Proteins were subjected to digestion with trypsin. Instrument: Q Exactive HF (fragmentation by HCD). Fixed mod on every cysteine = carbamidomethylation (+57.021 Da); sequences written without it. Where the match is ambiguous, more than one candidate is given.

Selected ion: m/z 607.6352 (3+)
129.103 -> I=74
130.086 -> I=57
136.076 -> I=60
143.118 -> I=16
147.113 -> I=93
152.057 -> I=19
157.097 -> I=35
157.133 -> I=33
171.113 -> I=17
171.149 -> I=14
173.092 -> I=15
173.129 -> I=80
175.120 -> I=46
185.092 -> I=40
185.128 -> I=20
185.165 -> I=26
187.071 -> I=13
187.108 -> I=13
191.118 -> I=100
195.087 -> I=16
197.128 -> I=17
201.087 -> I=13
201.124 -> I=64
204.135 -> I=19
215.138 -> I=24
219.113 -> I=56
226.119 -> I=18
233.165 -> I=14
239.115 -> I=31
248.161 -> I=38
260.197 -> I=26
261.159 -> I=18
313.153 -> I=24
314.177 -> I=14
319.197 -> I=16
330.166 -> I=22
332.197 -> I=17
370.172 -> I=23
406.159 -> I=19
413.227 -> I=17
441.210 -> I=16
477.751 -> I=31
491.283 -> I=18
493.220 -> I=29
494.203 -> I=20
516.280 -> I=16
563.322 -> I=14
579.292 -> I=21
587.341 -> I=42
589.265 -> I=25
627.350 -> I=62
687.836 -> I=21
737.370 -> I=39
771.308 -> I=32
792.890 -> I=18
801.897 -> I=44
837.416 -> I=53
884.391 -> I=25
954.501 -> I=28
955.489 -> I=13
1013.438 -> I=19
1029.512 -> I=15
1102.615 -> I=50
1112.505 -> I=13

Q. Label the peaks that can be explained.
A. 147.113 y1 +K; 248.161 y2 +T; 319.197 y3 +A; 491.283 y5 +TA; 687.836 y13^2; 737.370 y14^2 +V; 801.897 y15^2 +E; 837.416 y16^2 +A; 219.113 b2 +FA; 129.103 y1-H2O; 130.086 y1-NH3; 187.108 y4-NH3^2; 792.890 y15-H2O^2; 191.118 a2

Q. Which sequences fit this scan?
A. FAEVERPASPMDTAATK
Reliability: secure
Another precursor seems to contribute: SLELYDSCAR/2 at m/z 607.28, with 175.120 y1; 201.124 b2; 330.166 b3; 493.220 y4; 771.308 y6; 884.391 y7; 1013.438 y8